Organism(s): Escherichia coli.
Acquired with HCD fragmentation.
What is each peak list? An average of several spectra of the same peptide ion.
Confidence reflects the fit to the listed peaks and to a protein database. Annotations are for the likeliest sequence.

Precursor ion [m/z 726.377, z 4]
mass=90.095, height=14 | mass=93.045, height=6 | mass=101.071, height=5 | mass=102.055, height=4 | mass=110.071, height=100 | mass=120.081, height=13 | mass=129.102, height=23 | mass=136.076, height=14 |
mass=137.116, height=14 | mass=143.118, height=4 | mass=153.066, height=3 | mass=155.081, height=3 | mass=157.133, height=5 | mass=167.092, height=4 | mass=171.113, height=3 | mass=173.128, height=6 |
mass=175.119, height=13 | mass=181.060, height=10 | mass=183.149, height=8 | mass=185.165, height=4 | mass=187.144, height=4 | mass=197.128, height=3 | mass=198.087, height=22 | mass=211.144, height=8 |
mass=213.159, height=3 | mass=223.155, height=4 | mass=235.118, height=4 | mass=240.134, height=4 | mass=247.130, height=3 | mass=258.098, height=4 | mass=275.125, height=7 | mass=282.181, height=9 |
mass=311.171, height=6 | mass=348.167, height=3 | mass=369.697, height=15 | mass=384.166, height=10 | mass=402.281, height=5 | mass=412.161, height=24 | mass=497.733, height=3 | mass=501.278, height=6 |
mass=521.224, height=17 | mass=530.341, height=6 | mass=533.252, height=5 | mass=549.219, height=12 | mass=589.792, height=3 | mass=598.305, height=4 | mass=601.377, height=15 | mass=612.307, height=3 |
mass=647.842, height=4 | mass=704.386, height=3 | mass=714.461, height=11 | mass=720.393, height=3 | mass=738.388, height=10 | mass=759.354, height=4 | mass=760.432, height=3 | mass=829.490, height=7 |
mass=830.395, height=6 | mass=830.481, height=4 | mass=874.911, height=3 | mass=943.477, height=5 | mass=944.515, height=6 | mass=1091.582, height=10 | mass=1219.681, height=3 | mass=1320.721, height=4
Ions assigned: [(110.071, "immonium H"), (412.161, "b3"), (521.224, "a4"), (601.377, "y5"), (136.076, "immonium Y"), (120.081, "immonium F"), (175.119, "y1"), (549.219, "b4"), (714.461, "y6"), (1091.582, "y9"), (384.166, "a3"), (282.181, "int. PLA"), (183.149, "int. PL-CO"), (211.144, "int. PL"), (829.490, "y7"), (275.125, "int. HH"), (944.515, "y8"), (830.395, "b7"), (530.341, "y4"), (101.071, "immonium Q"), (943.477, "b8"), (402.281, "y3"), (830.481, "y7 isotope"), (759.354, "b6"), (1320.721, "y11"), (235.118, "int. HP"), (1219.681, "y10"), (247.130, "int. HH-CO"), (720.393, "y12-H2O++")]
Proposed peptide: Q[-17.0265]YHHPLAIHLDHHTKFDDIAQKVR, near certain, 99%
PTMs: cyclisation to pyroglutamate on Q1
Formula: C132H196N40O35
Bond coverage: 15 of 23
Protein's organism: Escherichia coli
Residues the ladder does not order: Q1-H3, P5-L6, H9-H13, K22-V23